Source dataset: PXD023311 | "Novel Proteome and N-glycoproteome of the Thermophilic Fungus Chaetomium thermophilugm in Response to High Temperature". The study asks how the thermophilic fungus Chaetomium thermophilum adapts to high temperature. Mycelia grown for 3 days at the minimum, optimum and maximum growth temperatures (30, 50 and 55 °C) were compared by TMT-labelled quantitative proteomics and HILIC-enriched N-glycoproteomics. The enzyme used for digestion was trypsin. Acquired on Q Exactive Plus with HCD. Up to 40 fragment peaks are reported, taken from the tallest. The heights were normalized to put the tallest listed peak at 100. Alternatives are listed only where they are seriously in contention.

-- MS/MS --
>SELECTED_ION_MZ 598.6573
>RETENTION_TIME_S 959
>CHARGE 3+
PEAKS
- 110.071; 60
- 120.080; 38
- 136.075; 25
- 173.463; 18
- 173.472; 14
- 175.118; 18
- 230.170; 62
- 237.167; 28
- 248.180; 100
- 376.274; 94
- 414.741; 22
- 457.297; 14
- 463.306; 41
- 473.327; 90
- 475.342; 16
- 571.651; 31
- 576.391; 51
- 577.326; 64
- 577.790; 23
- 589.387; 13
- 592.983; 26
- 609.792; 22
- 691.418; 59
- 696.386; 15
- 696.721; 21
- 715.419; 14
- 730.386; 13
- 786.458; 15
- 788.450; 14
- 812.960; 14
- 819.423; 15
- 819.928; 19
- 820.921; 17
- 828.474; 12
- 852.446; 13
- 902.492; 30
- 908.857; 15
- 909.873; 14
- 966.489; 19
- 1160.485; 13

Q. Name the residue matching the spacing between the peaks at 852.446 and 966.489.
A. The observed gap, 114.043, agrees with the residue mass of asparagine (N), 114.043.

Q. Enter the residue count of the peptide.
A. The peptide is 11 residues long.

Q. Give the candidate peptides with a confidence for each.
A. [TMT6plex]-VQM[Oxidation]TFNHDLSK[TMT6plex]
Confidence: 99%

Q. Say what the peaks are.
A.
- imm(H), 110.071
- imm(F), 120.080
- tag ion, 230.170
- y_1+, 376.274
- y_5++, 414.741
- b_2+, 457.297
- y_2+, 463.306
- y_3+, 576.391
- precursor-CH4SO+++, 577.326
- precursor-NH3+++, 592.983
- b_8++, 609.792
- y_4+, 691.418
- b_5-CH4SO+, 788.450
- y_5+, 828.474
- b_5+, 852.446
- b_6-CH4SO+, 902.492
- b_6+, 966.489

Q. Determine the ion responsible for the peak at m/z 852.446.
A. The ion b_5+ accounts for m/z 852.446: the first 5 residues (VQMTF), charge 1+.